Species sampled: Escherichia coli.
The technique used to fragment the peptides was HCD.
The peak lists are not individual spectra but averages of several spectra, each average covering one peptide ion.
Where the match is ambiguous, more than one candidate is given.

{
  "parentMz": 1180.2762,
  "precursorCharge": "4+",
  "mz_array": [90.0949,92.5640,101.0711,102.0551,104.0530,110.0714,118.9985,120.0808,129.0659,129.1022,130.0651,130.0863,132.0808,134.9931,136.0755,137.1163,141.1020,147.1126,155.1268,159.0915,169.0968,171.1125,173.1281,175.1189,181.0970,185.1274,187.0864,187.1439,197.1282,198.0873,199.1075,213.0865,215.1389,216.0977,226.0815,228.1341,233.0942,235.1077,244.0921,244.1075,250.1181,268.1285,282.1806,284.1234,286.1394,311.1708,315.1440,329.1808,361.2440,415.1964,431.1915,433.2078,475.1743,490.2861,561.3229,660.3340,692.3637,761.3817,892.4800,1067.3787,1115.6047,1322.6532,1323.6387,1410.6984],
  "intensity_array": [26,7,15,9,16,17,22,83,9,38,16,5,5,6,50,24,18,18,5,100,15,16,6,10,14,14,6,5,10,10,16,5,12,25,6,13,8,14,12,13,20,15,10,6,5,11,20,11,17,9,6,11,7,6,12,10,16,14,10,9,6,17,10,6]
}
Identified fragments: 159.0915 immonium W | 120.0808 immonium F | 136.0755 immonium Y | 129.1022 y1-H2O | 216.0977 internal NT | 315.1440 b3 | 141.1020 internal PA-CO | 147.1126 y1 | 1322.6532 y12 | 361.2440 y3 | 110.0714 immonium H | 171.1125 internal PT-CO | 199.1075 internal PT | 104.0530 immonium M | 692.3637 y6 | 169.0968 internal PA | 101.0711 a2 | 268.1285 internal PTS-H2O | 235.1077 internal SF | 181.0970 internal PT-H2O | 244.1075 internal GW | 215.1389 internal TL | 561.3229 y5 | 244.0921 internal NE | 433.2078 internal PTSF | 197.1282 internal TL-H2O | 892.4800 y8 | 198.0873 internal NT-H2O | 1323.6387 y12 13C | 1067.3787 b9 | 129.0659 b2 | 102.0551 immonium E | 233.0942 internal TM | 475.1743 b4 | 490.2861 y4 | 226.0815 internal NE-H2O | 431.1915 internal PAFD | 187.1439 internal TL-CO | 286.1394 internal PTS | 130.0863 y1-NH3
Proposed sequence: AGWC(cam)ADYNEPTSFLN(deam)TMLSNSSM(ox)NTAHYKSPAFDSIMAETLK
ID confidence: 40%
Also possible: AGWC(cam)ADYNEPTSFLN(deam)TM(ox)LSNSSMNTAHYKSPAFDSIMAETLK (prob. 15%); AGWC(cam)ADYNEPTSFLNTM(ox)LSN(deam)SSMNTAHYKSPAFDSIMAETLK (prob. 15%); AGWC(cam)ADYNEPTSFLNTM(ox)LSNSSMN(deam)TAHYKSPAFDSIMAETLK (prob. 15%); another sequence or form (prob. 15%)